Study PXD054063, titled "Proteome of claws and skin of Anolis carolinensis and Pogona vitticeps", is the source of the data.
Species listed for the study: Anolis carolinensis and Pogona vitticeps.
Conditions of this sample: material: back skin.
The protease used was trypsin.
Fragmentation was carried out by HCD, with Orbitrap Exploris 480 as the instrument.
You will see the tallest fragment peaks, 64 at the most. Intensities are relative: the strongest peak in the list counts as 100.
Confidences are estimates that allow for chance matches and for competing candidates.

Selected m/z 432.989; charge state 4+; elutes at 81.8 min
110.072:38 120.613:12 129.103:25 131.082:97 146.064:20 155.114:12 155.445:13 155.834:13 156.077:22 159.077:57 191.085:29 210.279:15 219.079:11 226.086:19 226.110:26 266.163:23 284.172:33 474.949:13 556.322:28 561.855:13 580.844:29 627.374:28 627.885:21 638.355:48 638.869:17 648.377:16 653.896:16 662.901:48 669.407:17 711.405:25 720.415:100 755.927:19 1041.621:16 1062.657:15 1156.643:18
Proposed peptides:
* MSADAMLRALLGSKHK (99%)
Formula: C73H129N23O21S2; Share of listed intensity explained: 64%; Bond coverage: 8 of 15; Precursor neutral mass: 1727.927 Da; Residues the ladder does not order: M1-S2, L7-L10, G12-K14, H15-K16
Marked peaks:
110.072 38 imm H
120.613 12 unknown
129.103 25 y1-H2O
131.082 97 int(SA-CO)
146.064 20 unknown
155.114 12 unknown
155.445 13 unknown
155.834 13 unknown
156.077 22 unknown
159.077 57 int(SA)
191.085 29 a2
210.279 15 unknown
219.079 11 b2
226.086 19 unknown
226.110 26 unknown
266.163 23 y2-H2O
284.172 33 y2
474.949 13 unknown
556.322 28 y5
561.855 13 y10++
580.844 29 unknown
627.374 28 y11++
627.885 21 unknown
638.355 48 unknown
638.869 17 unknown
648.377 16 unknown
653.896 16 y12-H2O++
662.901 48 y12++
669.407 17 y6
711.405 25 y13-H2O++
720.415 100 y13++
755.927 19 y14++
1041.621 16 unknown
1062.657 15 unknown
1156.643 18 unknown